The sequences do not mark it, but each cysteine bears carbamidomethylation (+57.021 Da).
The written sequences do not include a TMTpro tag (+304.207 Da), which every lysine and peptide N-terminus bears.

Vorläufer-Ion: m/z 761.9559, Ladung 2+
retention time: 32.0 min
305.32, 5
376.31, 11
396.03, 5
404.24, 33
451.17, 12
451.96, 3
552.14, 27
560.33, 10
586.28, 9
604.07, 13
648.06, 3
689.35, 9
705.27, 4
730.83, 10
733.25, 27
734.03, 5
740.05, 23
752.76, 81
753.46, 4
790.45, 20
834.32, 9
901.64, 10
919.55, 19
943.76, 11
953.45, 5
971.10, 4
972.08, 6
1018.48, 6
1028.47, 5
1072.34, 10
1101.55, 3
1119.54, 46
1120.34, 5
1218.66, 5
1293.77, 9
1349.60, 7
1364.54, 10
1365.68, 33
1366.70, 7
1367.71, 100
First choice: VTVETHTK
Certainty: 0.99
Modified residues: only the fixed ones
Elemental formula: C55[13C]14H117N13[15N]4O20
Calculated mass: 1521.9012 Da
Error: -2.6 ppm
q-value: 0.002
Source protein: Titin (TTN, Q8WZ42)
Taxon: Homo sapiens
Neutral mass: 1521.897 Da
Identified fragments: a1 (376.31); b1 (404.24); y1 (451.17); y2 (552.14); y7^2 (560.33); b3-H2O (586.28); b3 (604.07); y3 (689.35); a4 (705.27); b4 (733.25); precursor-H2O^2 (752.76); y4 (790.45); b5 (834.32); y5 (919.55); b6-H2O (953.45); y6 (1018.48); b7 (1072.34); y7-H2O (1101.55); y7 (1119.54); y7 isotope (1120.34)

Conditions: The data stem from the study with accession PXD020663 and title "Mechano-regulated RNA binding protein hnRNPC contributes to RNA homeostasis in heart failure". The sample was obtained from Homo sapiens. The protease here was trypsin. The spectra come from Orbitrap Fusion Lumos, and fragmentation was by CID. Fragment masses are of low resolution, good to about 0.5 m/z.